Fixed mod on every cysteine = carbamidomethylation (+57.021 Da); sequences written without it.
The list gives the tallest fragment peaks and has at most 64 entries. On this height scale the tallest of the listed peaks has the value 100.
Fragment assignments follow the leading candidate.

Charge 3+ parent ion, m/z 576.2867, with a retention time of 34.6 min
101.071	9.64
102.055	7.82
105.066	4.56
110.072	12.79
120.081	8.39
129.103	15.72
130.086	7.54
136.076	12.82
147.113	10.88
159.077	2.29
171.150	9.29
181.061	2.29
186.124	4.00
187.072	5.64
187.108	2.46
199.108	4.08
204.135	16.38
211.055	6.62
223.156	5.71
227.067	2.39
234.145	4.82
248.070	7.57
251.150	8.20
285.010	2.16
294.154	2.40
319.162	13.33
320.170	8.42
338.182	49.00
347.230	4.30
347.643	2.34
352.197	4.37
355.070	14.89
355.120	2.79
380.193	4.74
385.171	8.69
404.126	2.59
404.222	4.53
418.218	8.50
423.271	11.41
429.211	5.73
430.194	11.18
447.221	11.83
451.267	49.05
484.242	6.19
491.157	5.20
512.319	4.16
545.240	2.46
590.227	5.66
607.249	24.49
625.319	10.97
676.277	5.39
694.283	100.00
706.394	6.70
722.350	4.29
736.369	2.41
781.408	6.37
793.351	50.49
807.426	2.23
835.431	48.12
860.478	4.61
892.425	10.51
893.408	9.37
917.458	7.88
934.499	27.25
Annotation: 694.283 y6 | 793.351 y7 | 451.267 b4 | 338.182 b3 | 835.431 b8 | 934.499 b9 | 607.249 y5 | 204.135 y2 | 129.103 y1-H2O | 319.162 y3 | 110.072 Imm-H | 447.221 y4 | 423.271 a4 | 430.194 y4-NH3 | 147.113 y1 | 892.425 y8 | 101.071 Imm-Q | 385.171 internal-PTGE | 418.218 b8++ | 320.170 b3-H2O | 251.150 internal-HI | 102.055 Imm-E | 248.070 internal-SC | 130.086 y1-NH3 | 706.394 b7 | 484.242 internal-PTGEV | 429.211 y4-H2O | 223.156 internal-HI-CO | 590.227 y5-NH3 | 187.072 internal-GE | 676.277 y6-H2O | 491.157 internal-SCQD | 352.197 internal-THI | 199.108 internal-PT | 186.124 y2-H2O | 404.126 internal-CQD | 187.108 y2-NH3 | 347.643 y6++ | 159.077 internal-TG
Sequence: VTHIPTGEVVSCQDGK
Confidence: 0.99
Mods: only the fixed ones
Explained intensity: 81%
Neutral mass: 1725.838 Da

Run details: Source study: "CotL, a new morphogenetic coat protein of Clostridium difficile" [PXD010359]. The sample is from Clostridioides difficile 630. Recorded for this sample: strain: 630; material: spores; extract: total spore proteins, urea 8 M. Peptides were produced with trypsin as the protease. Measured on Q Exactive HF (HCD).